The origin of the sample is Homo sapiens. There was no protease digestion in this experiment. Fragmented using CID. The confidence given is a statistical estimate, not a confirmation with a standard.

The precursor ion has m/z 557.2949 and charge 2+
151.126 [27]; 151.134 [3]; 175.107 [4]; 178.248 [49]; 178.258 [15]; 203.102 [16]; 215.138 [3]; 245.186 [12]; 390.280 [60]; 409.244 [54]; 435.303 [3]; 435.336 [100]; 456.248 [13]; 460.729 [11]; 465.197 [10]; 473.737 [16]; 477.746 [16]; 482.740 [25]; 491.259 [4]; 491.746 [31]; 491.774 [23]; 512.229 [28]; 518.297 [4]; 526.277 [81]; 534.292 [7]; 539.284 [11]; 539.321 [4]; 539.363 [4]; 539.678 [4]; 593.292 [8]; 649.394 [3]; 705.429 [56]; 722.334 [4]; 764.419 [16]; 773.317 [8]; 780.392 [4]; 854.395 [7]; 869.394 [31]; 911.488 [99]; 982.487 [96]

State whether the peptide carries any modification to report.
No, there is none to report.

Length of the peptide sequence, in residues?
Its length is 9 residues.

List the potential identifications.
  TTFDKEFLL (99%)

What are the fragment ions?
911.488 [y7], 982.487 [b8], 491.746 [b8^2], 869.394 [b7], 482.740 [b8-H2O^2], 764.419 [y6], 203.102 [b2], 456.248 [y7^2], 245.186 [y2], 465.197 [b4], 593.292 [b5], 722.334 [b6], 518.297 [internal KEFL], 175.107 [a2], 649.394 [y5]

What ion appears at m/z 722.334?
The peak at m/z 722.334 comes from b6, that is, the first 6 residues (TTFDKE), charge 1+.

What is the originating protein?
RNA helicase aquarius (AQR, O60306), residues 396 to 404.

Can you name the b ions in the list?
b2, b4, b5, b6, b7 and b8.

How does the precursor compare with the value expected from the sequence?
m/z calculated: 557.2950. Resulting error: -0.1 ppm.